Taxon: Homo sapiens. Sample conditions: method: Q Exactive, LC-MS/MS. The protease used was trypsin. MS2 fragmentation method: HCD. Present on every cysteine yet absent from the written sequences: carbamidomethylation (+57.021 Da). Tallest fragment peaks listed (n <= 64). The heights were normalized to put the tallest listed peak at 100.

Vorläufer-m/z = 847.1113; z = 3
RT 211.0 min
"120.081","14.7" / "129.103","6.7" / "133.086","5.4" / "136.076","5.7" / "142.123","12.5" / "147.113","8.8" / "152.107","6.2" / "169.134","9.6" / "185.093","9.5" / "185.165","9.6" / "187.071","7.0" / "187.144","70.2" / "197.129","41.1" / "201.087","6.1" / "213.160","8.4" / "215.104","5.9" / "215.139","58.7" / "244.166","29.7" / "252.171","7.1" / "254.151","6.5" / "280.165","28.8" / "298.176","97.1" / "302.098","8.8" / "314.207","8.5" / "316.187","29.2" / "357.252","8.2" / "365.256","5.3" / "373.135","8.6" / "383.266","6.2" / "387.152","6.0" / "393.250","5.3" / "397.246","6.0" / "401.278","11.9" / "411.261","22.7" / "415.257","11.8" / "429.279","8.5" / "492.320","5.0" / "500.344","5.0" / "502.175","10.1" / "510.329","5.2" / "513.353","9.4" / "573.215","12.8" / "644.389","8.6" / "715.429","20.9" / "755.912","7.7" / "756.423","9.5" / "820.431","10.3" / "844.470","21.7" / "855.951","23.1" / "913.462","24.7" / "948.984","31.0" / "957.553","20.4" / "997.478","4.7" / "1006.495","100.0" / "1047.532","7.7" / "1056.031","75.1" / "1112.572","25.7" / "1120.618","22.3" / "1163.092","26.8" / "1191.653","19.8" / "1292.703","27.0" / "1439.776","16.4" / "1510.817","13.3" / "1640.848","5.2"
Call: LTTLVDADAEAFTAYLEAMRLPK, 0.99
Share of listed intensity explained: 84%
Bonds covered: 21 of 22
Protein match: Formimidoyltransferase-cyclodeaminase (FTCD, O95954)
Protein's organism: Homo sapiens
Precursor neutral mass: 2538.312 Da
Stretches of unproven order: L1-T2
Peaks accounted for: F immonium at 120.081 | y1-H2O+ at 129.103 | Y immonium at 136.076 | y1+ at 147.113 | int. LV-CO at 185.165 | int. DA at 187.071 | a2+ at 187.144 | b2-H2O+ at 197.129 | int. AE at 201.087 | int. LV at 213.160 | int. VD at 215.104 | b2+ at 215.139 | y2+ at 244.166 | b3-H2O+ at 298.176 | int. DAD at 302.098 | int. TLV at 314.207 | b3+ at 316.187 | y3+ at 357.252 | int. DADA at 373.135 | int. ADAE at 387.152 | b4-H2O+ at 411.261 | int. TTLV at 415.257 | b5-H2O+ at 510.329 | y4+ at 513.353 | y5+ at 644.389 | y6+ at 715.429 | y13++ at 755.912 | y14++ at 820.431 | y7+ at 844.470 | y15++ at 855.951 | y16++ at 913.462 | y17++ at 948.984 | y8+ at 957.553 | y18-H2O++ at 997.478 | y18++ at 1006.495 | y19++ at 1056.031 | y20++ at 1112.572 | y9+ at 1120.618 | y21++ at 1163.092 | y10+ at 1191.653 | y11+ at 1292.703 | y12+ at 1439.776 | y13+ at 1510.817